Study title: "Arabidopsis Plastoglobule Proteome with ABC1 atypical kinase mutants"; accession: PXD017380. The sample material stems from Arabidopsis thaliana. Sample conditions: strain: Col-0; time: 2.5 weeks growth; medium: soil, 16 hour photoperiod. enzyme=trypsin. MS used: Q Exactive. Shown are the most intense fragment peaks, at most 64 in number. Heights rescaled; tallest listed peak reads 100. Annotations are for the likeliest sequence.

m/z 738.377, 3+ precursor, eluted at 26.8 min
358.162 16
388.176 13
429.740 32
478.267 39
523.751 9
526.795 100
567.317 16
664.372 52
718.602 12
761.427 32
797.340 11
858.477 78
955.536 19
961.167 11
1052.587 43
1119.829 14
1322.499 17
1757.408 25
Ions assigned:
567.317	y5
664.372	y6 +P
761.427	y7 +P
858.477	y8 +P
429.740	y8^2
955.536	y9 +P
478.267	y9^2
1052.587	y10 +P
526.795	y10^2
388.176	b4
Assignment: STQAASTSTTPQPPPPPPPPEK
ID confidence: very likely
Matched intensity: 79%; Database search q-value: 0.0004; Protein: NADH dehydrogenase [ubiquinone] flavoprotein 1, mitochondrial (At5g08530, Q9FNN5); Protein positions: 31-52; Species: Arabidopsis thaliana; Observed mass: 2212.109 Da; Order not fixed by the main ion series: S1-A4, A5-Q12, P18-K22